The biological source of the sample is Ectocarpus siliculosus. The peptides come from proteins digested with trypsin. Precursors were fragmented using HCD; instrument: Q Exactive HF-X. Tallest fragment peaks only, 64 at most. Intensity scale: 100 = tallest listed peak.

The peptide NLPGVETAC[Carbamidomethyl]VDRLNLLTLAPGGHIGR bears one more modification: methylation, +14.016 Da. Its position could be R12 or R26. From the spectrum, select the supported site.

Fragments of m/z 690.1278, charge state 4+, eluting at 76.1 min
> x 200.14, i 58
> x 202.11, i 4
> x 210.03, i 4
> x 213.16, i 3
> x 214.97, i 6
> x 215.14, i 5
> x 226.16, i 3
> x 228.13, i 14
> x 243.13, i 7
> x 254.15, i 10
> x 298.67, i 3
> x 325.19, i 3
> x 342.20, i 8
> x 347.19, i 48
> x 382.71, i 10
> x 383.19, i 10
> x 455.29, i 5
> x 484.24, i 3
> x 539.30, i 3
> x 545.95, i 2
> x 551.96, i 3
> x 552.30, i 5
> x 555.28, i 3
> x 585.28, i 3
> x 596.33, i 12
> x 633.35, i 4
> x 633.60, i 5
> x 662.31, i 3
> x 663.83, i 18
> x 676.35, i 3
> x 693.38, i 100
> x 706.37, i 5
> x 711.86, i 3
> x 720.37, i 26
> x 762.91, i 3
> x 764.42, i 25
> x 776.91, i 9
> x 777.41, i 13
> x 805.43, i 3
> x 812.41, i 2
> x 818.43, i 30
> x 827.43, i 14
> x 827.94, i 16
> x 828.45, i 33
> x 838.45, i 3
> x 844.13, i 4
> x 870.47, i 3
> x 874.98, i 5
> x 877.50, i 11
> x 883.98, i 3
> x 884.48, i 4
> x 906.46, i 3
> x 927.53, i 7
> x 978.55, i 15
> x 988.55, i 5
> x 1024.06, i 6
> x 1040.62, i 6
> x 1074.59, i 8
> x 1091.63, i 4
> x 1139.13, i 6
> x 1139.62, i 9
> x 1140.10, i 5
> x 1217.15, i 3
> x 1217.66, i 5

The answer is R12, corresponding to NLPGVETAC[Carbamidomethyl]VDR[Methyl]LNLLTLAPGGHIGR. The site that agrees with y7++ at 347.19, y7 at 693.38 and b13++ at 720.37 is R12 and not R26.

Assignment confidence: almost certain, 98%
Peak assignments: y5 539.30; y6 596.33; y6++ 298.67; y7 693.38; y7++ 347.19; y8 764.42; y8++ 382.71; y9 877.50; y10 978.55; y11 1091.63; y18++ 988.55; y19++ 1024.06; y20++ 1074.59; y21++ 1139.13; y23++ 1217.15; y24+++ 844.13; y24++++ 633.35; b2 228.13; b3 325.19; b12++ 663.83; b13++ 720.37; y7-NH3 676.35; b13-NH3++ 711.86; a2 200.14; internal-LT 215.14; internal-PGV 254.15; internal-PGVE 383.19; internal-PGVET 484.24; internal-PGVETA 555.28; y24++++ isotope 633.60; y21++ isotope 1139.62; y23++ isotope 1217.66